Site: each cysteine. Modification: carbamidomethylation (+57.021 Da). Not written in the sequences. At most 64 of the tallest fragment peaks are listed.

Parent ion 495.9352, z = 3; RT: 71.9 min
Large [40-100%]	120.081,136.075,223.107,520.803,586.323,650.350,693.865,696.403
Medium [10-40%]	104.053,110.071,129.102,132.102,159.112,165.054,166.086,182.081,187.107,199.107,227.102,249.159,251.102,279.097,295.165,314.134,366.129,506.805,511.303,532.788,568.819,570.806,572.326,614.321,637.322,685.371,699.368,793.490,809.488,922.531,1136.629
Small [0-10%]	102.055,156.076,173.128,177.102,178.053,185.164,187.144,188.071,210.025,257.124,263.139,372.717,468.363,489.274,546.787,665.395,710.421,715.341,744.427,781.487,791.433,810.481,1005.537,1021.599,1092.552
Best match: VSYDVQ(+0.98)KRTIYL
Assignment confidence: 0.99
Not ruled out: none
Modifications: deamidation on Q6
Formula: C68H108N16O21
Precursor error: -2.5 ppm
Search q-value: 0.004
Source protein: Transmembrane protein 106B (TMEM106B, Q9NUM4)
Residues: 133-144
Residues whose order the peaks leave open: R8-I10
Interpreted peaks: 693.865 (y11++) | 136.075 (immonium Y) | 650.350 (y10++) | 295.165 (y2) | 159.112 (a2) | 366.129 (int SYD) | 187.107 (b2) | 922.531 (y7) | 1136.629 (y9) | 793.490 (y6) | 568.819 (y9++) | 132.102 (y1) | 511.303 (y8++) | 1021.599 (y8) | 665.395 (y5)

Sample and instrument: Sample species: Homo sapiens. Recorded for this sample: material: prefrontal cortex, sarkosyl-insoluble filament extract; clinical group: FTLD-TDP type C; extract: sarkosyl-insoluble, chymotrypsin digest; fraction: 4. The sample was digested using chymotrypsin. The measurements used Q Exactive Plus as the mass spectrometer and HCD for fragmentation.